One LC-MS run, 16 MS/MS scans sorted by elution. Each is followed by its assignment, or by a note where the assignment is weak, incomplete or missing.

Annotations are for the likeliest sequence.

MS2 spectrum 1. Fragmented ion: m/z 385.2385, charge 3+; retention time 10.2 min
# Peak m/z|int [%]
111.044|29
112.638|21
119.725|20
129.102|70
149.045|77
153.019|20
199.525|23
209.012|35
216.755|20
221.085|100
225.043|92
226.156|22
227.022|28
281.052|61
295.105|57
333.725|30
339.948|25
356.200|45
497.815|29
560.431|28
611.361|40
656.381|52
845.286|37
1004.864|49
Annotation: none
Interpretation: none found

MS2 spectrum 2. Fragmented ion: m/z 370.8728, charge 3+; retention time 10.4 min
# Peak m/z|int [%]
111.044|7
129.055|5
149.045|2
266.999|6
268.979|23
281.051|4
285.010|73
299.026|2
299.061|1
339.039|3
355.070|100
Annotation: none
Interpretation: RPKAPRGEEA, 0.25

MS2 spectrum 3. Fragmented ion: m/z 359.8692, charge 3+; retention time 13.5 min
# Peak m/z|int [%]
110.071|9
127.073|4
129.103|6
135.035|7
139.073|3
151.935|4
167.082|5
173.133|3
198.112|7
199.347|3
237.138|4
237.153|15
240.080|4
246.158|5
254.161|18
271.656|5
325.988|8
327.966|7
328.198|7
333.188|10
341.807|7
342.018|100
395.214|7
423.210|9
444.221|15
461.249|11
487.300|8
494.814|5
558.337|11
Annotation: 487.300 = y4; 558.337 = y5; 328.198 = y6^2; 461.249 = y8^2; 423.210 = b3; 395.214 = a3; 110.071 = Imm-H
Interpretation: REHPAARQI, 0.90

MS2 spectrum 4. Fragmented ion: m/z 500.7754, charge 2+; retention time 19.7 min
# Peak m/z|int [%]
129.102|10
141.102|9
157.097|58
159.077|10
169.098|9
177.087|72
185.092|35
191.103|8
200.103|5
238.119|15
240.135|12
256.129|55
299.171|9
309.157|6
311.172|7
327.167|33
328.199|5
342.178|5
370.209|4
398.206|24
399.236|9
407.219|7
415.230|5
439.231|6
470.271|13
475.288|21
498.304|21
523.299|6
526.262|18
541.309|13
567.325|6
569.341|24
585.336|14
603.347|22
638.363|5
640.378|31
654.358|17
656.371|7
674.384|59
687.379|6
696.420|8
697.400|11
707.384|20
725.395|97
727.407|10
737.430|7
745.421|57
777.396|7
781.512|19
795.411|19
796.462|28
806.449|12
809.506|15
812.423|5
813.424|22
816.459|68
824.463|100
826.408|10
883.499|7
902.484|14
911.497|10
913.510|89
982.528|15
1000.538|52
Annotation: 177.087 = y2; 475.288 = y5; 603.347 = y6; 674.384 = y7; 745.421 = y8; 816.459 = y9; 913.510 = y10; 185.092 = b2; 256.129 = b3; 327.167 = b4; 398.206 = b5; 526.262 = b6; 654.358 = b7; 725.395 = b8; 824.463 = b9; 911.497 = b10; 159.077 = y2-18; 585.336 = y6-18; 656.371 = y7-18; 727.407 = y8-18; 238.119 = b3-18; 309.157 = b4-18; 707.384 = b8-18; 806.449 = b9-18; 157.097 = a2; 299.171 = a4; 370.209 = a5; 697.400 = a8; 883.499 = a10; 1000.538 = precursor; 141.102 = PA-28 internal; 169.098 = PA internal; 200.103 = AQ internal; 240.135 = PAA internal; 311.172 = PAAA internal; 328.199 = AQK internal; 342.178 = AAAQ internal; 399.236 = AAQK internal; 439.231 = PAAAQ internal; 567.325 = PAAAQK internal
Interpretation: SPAAAQKAVSA, 0.90; SPAAAQKAVAS, 0.05
Another sequence also explains some of the peaks.

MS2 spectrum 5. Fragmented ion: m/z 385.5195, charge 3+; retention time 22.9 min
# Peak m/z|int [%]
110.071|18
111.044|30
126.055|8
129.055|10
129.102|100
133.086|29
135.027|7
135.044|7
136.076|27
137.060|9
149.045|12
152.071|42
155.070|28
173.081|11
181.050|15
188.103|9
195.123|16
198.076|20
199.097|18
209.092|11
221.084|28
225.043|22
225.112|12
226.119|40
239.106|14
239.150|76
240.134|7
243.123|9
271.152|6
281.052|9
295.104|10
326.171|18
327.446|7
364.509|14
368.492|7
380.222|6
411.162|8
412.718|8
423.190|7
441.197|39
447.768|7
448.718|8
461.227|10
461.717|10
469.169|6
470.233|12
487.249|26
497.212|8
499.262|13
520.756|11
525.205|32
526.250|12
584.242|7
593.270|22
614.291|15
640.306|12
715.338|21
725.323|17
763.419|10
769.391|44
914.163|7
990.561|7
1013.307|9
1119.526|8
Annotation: none
Interpretation: no reliable match

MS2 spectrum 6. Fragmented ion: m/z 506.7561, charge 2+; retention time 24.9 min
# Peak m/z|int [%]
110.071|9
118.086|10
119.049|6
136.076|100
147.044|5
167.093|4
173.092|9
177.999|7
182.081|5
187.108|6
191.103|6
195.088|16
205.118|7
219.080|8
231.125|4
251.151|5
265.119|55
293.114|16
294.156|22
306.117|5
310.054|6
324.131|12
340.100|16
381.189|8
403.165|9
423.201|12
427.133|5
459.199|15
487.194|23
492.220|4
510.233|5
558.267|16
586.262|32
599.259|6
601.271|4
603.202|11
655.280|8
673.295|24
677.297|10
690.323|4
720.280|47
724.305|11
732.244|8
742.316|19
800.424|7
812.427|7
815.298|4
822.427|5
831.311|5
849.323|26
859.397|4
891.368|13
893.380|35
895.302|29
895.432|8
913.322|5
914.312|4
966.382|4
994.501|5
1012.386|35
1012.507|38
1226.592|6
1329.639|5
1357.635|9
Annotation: 118.086 = y1; 205.118 = y2; 812.427 = y7; 895.432 = b8; 187.108 = y2-18; 677.297 = b6-18; 173.092 = a2; 1012.507 = precursor; 110.071 = Imm-H
Interpretation: AENDKHLSV, 0.25

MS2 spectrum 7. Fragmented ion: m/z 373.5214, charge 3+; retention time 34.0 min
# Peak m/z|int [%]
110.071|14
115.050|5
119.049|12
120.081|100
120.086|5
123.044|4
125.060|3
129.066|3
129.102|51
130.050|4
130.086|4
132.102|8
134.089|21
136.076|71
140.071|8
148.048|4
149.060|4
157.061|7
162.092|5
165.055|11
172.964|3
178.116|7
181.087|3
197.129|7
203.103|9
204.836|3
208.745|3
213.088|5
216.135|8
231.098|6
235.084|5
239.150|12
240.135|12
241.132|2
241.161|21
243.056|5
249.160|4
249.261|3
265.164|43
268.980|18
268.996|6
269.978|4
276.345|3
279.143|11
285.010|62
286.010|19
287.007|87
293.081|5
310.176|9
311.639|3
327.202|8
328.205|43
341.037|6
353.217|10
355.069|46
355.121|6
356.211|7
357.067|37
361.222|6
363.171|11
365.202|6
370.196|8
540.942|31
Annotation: none
Interpretation: none found

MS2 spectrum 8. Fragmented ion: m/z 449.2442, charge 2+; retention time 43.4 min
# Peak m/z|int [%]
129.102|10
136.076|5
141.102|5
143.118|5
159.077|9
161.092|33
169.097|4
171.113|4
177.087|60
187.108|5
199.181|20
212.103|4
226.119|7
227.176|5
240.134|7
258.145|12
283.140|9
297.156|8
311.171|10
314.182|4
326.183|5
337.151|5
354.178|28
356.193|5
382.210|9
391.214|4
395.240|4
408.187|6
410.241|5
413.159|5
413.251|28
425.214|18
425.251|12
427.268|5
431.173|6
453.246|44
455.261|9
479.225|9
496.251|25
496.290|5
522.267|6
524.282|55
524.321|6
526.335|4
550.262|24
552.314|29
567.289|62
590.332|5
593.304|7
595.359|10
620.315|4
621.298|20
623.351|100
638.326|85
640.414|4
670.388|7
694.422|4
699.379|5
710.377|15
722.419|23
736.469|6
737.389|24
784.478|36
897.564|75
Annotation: none
Interpretation: no peptide assigned

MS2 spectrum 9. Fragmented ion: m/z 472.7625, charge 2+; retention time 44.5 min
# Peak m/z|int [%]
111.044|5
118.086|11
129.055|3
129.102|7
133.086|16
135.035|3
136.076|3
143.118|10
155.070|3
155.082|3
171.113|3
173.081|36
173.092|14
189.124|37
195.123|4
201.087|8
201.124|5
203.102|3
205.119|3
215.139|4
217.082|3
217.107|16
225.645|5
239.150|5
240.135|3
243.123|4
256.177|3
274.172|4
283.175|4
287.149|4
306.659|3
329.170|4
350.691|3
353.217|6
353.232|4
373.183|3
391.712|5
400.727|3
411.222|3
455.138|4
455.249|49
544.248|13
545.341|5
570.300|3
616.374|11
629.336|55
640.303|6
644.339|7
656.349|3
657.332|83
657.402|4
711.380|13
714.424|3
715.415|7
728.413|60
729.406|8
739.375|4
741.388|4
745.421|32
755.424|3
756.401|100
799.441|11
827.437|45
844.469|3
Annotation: 118.086 = y1; 189.124 = y2; 217.082 = b2; 373.183 = b3; 544.248 = b5; 657.332 = b6; 329.170 = b6^2; 756.401 = b7; 827.437 = b8; 171.113 = y2-18; 640.303 = b6-17; 739.375 = b7-17; 629.336 = a6; 799.441 = a8
Interpretation: SERGNLVAV, 0.95
Apparently also in the isolation window: AEEAARLSV (2+), giving 201.087 = b2; 205.119 = y2; 545.341 = y5; 616.374 = y6; 741.388 = b7; 745.421 = y7

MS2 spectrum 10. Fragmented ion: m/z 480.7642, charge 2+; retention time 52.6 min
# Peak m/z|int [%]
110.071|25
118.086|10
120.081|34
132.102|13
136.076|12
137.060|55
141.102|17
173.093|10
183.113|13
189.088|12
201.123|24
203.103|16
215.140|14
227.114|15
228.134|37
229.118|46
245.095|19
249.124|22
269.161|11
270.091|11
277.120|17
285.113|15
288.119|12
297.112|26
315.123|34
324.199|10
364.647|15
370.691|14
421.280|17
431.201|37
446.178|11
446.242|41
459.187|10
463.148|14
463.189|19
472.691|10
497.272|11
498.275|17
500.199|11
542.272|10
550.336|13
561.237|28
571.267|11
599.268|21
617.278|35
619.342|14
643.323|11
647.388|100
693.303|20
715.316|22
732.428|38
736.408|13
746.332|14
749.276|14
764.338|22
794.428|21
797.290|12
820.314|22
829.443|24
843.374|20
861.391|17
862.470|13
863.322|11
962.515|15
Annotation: none
Interpretation: unassigned

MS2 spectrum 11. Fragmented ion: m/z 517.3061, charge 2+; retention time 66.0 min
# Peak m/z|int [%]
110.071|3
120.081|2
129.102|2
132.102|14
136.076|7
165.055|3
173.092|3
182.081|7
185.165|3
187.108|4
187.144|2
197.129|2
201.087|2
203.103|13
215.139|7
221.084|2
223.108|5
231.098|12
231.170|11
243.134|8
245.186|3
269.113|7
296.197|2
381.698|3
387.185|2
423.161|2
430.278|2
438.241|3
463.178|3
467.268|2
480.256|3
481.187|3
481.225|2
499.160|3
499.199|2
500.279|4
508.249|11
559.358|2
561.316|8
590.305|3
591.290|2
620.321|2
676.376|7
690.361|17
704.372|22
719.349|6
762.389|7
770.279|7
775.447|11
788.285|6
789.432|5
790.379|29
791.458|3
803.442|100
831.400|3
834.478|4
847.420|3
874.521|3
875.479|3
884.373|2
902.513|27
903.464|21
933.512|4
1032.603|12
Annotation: 132.102 = y1; 231.170 = y2; 243.134 = b2; 508.249 = b4; 704.372 = b6; 803.442 = b7; 902.513 = b8; 215.139 = a2; 480.256 = a4; 676.376 = a6; 775.447 = a7; 197.129 = PV internal; 296.197 = PVV internal; 110.071 = Imm-H
Interpretation: IEQHPVVVI, 0.90

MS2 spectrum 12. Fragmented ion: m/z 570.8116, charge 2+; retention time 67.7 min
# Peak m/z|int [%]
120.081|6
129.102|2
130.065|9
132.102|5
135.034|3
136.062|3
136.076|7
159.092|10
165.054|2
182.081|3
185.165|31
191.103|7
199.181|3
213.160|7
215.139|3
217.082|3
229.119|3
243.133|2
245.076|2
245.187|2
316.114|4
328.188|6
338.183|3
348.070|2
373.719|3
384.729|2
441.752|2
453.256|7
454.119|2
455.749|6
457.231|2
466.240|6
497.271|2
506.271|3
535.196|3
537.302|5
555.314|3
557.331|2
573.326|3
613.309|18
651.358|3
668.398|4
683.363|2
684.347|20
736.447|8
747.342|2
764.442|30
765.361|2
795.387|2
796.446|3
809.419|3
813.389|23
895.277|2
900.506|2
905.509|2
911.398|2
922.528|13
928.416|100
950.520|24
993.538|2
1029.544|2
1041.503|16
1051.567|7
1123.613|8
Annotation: 191.103 = y2; 453.256 = b4; 651.358 = b6; 764.442 = b7; 950.520 = b8; 1051.567 = b9; 373.719 = b7-18^2; 736.447 = a7; 922.528 = a8; 159.092 = Imm-W
Interpretation: RPAQPTLWTA, 0.85
Apparently also in the isolation window: VLDEAFQRY (2+), giving 182.081 = y1; 213.160 = b2; 328.188 = b3; 338.183 = y2; 457.231 = b4; 466.240 = y3; 613.309 = y4; 684.347 = y5; 813.389 = y6; 928.416 = y7; 1041.503 = y8

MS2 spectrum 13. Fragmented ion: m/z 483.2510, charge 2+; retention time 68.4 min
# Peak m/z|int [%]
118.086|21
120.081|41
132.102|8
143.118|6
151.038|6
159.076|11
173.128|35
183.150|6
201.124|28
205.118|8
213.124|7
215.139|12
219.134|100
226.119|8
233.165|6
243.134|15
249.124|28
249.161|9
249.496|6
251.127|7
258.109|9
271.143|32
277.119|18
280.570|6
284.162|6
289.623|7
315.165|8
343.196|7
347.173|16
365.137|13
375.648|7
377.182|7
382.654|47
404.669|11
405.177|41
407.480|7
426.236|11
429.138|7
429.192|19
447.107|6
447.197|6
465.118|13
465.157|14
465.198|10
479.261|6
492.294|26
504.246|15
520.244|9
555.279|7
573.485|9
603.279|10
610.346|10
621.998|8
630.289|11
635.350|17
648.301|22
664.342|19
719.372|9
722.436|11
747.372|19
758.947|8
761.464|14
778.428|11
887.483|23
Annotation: 118.086 = y1; 219.134 = y2; 277.119 = b2; 405.177 = b3; 504.246 = b4; 648.301 = b6; 747.372 = b7; 201.124 = y2-18; 630.289 = b6-18; 249.124 = a2; 377.182 = a3; 719.372 = a7; 315.165 = QVS internal; 343.196 = VSGV internal; 120.081 = Imm-F
Interpretation: FEQVSGVTV, 0.95

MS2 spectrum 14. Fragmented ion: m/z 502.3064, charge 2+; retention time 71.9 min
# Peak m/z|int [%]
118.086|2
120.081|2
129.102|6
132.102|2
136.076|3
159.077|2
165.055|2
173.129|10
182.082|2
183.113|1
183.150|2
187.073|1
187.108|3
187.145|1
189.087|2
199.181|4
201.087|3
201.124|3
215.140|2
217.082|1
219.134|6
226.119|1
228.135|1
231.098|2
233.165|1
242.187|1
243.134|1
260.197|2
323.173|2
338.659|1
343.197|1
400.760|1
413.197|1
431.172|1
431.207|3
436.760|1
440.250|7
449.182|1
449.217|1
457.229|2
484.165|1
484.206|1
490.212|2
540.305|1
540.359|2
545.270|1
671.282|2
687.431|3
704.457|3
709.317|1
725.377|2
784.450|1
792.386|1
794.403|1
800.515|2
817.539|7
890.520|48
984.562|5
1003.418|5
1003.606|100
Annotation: none
Interpretation: no reliable match

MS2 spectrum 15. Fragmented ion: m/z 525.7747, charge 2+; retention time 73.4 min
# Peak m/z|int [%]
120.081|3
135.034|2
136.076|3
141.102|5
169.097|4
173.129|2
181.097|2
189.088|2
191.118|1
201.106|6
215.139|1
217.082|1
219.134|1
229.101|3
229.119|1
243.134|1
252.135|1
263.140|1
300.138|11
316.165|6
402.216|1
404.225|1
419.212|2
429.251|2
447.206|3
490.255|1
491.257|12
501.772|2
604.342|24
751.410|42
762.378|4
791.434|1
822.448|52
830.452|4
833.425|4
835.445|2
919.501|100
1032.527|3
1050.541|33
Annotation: 604.342 = y5; 751.410 = y6; 822.448 = y7; 919.501 = y8; 229.101 = b2; 300.138 = b3; 447.206 = b4; 201.106 = a2; 419.212 = a4; 1050.541 = precursor; 141.102 = PA-28 internal; 169.097 = PA internal; 316.165 = PAF internal; 120.081 = Imm-F
Interpretation: MPAFTTVQR, 0.90

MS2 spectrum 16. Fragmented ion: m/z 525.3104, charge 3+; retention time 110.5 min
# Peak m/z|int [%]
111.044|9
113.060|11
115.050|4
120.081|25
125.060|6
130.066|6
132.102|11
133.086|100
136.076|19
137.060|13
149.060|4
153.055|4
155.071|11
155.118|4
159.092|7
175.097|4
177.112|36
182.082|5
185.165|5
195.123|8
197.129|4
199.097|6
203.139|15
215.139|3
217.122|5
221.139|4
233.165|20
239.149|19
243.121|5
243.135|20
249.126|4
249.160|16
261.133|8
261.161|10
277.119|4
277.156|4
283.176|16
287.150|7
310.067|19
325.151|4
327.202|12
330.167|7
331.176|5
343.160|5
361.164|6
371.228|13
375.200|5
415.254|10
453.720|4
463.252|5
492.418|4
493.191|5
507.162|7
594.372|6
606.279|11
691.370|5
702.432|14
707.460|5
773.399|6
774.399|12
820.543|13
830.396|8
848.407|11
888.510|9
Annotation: none
Interpretation: unassigned

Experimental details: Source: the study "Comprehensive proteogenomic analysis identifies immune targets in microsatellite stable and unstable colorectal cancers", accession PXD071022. The sample was sourced from Homo sapiens. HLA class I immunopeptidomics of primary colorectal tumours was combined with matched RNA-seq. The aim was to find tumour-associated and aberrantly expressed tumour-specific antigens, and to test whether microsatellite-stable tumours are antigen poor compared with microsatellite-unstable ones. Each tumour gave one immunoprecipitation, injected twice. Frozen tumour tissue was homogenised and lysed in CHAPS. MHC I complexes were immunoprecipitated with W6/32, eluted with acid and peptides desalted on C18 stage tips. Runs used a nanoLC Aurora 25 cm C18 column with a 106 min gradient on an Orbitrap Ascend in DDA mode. Sample conditions: material: primary tumor tissue (large intestine); clinical group: mucinous adenocarcinoma; extract: HLA class I peptides (W6/32 immunoprecipitation). Which protease was used? None; the peptides were measured undigested. The instrument used was Orbitrap Ascend.